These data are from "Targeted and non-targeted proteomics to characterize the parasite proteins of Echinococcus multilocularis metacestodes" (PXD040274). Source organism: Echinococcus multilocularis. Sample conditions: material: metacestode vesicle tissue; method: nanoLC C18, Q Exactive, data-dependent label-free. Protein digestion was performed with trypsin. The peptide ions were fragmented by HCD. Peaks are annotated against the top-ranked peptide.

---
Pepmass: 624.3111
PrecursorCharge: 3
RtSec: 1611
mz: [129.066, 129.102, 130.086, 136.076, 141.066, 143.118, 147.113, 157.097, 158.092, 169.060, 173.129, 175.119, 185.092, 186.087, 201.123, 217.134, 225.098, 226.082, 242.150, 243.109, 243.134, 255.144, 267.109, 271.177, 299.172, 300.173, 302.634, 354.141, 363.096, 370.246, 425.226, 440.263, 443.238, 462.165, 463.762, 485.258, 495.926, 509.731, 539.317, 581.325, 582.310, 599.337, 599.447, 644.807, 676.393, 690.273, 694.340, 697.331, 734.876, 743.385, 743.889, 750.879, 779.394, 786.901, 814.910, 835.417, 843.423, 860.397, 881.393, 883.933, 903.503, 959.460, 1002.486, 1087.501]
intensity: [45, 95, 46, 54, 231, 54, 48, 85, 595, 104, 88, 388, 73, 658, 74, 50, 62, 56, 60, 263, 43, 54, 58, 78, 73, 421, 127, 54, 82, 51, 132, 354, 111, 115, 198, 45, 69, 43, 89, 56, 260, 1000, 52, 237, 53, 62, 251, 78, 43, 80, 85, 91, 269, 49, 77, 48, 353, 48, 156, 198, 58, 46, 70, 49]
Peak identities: [(175.119, "y1 +R"), (599.337, "y5"), (300.173, "y5 2+"), (463.762, "y8 2+ +VID"), (644.807, "y11 2+ +SC(cam)D"), (694.340, "y12 2+ +V"), (750.879, "y13 2+ +L"), (779.394, "y14 2+ +G"), (814.910, "y15 2+ +A"), (843.423, "y16 2+ +G"), (186.087, "b2 +NA"), (243.109, "b3 +G"), (485.258, "y4-NH3"), (243.134, "y4-NH3 2+"), (582.310, "y5-NH3"), (169.060, "b2-NH3"), (225.098, "b3-H2O"), (226.082, "b3-NH3"), (354.141, "b5-NH3"), (158.092, "a2"), (129.066, "int(AG)"), (242.150, "int(AGL)"), (299.172, "int(GAGL)"), (363.096, "int(SC(cam)D)"), (425.226, "int(PNGR)"), (462.165, "int(VSC(cam)D)")]
Proposed peptide: NAGAGLVSC(cam)DVIDPNGRR, probability 99%
Calculated mass: 1869.9115 Da
Explained intensity: 65%
Bonds covered: 9 of 17
From protein: Filamin (EmuJ_000859700, A0A068YFL8)
Protein's organism: Echinococcus multilocularis
Neutral mass: 1869.911 Da